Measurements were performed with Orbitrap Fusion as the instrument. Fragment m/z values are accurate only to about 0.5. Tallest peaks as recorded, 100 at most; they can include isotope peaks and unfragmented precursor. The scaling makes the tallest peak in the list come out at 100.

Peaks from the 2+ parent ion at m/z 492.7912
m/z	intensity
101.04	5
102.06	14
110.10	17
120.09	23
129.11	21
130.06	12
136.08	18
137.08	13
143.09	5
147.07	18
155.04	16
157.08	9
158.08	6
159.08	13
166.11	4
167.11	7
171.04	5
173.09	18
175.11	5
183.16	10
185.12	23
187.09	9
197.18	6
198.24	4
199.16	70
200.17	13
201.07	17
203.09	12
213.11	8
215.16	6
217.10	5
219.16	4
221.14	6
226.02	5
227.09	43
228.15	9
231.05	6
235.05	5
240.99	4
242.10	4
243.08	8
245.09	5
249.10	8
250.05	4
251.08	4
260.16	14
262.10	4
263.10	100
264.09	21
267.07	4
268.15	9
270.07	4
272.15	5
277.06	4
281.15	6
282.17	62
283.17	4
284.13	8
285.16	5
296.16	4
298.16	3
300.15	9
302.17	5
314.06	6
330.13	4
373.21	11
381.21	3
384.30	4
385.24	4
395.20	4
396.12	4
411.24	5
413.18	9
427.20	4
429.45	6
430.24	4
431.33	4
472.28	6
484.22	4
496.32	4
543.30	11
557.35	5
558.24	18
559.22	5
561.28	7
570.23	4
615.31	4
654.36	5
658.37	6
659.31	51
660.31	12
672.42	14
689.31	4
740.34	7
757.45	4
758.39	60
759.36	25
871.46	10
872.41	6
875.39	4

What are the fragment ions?
imm(F): 120.09
y1-18: 167.11
y1: 185.12
a2: 199.16
b2: 227.09
y2: 282.17
a3: 298.16
y3: 411.24
y4: 558.24
y4+i: 559.22
y5: 659.31
y5+i: 660.31
y6-18: 740.34
y6: 758.39
y6+i: 759.36
y7: 871.46
y7+i: 872.41

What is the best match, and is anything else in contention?
LLVTFEPR(+10.01)
How sure: 0.99

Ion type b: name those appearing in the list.
b2.

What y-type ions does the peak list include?
y1, y2, y3, y4, y5, y6 and y7.

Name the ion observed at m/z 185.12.
At m/z 185.12 the ion is y1, which denotes the last residue (R), charge 1+.

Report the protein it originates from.
DNA-binding protein SMUBP-2 (IGHMBP2, P38935), residues 63 to 70.